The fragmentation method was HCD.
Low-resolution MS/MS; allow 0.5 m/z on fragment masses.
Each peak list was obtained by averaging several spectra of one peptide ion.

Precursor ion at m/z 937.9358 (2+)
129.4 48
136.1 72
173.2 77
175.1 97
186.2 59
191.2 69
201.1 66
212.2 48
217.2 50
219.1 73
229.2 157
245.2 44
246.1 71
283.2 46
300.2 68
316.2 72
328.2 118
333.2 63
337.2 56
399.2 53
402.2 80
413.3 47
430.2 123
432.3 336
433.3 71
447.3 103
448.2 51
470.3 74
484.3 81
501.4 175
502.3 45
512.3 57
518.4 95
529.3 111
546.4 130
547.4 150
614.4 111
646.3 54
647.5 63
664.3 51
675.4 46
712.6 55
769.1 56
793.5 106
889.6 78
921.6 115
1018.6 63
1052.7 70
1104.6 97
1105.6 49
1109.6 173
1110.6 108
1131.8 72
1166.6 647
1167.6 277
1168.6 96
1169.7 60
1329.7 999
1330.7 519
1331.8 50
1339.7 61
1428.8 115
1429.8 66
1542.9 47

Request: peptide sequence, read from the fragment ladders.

Neutral mass 1873.857 Da (precursor m/z 937.9358, 2+).

y ions read from the C-terminal end; the starting point is water plus a proton (19.018):
y1 175.1: +156.1 = R
y2 246.1: +71.0 = A
y3 432.3: +186.2 = W
y4 547.4: +115.1 = D
y5 646.3: +98.9 = V
y6 793.5: +147.2 = F
y7 921.6: +128.1 = K/Q
y8 1052.7: +131.1 = M
y9 1109.6: +56.9 = G
y10 1166.6: +57.0 = G
y11 1329.7: +163.1 = Y
y12 1428.8: +99.1 = V
y13 1542.9: +114.1 = N
Difference between MH+ and the last y ion: 332.0 = a gap, not read here

b ions: N-terminus first, starting mass one proton (1.007):
b2 219.1: +218.1 = a mass that would fit A + F, or A + M(+15.99), or C + D, or M + S
b3 333.2: +114.1 = N
b4 447.3: +114.1 = N
b5 546.4: +99.1 = V

Result: <gap 218.1>NNVYGGM(K/Q)FVDWAR, incomplete where a mass is shown.

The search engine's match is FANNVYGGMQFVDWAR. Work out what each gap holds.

218.1: FA, 218.106 by calculation
Whole peptide: calculated 1873.857 Da, measured 1873.857.

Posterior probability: 0.99
Identified fragments: Y immonium 136.1, y_1 175.1, a_2 191.2, b_2-H2O 201.1, b_2 219.1, y_2-NH3 229.2, y_2 246.1, b_3-NH3 316.2, b_3 333.2, b_4-NH3 430.2, y_3 432.3, y_3+i 433.3, b_4 447.3, a_5 518.4, b_5-NH3 or y_4-H2O 529.3, b_5 546.4, y_4 547.4, y_5 646.3, y_6 793.5, y_7 921.6, y_8 1052.7, y_9 1109.6, y_9+i 1110.6, y_10 1166.6, y_10+i 1167.6, y_11 1329.7, y_11+i 1330.7, y_12 1428.8, y_12+i 1429.8, y_13 1542.9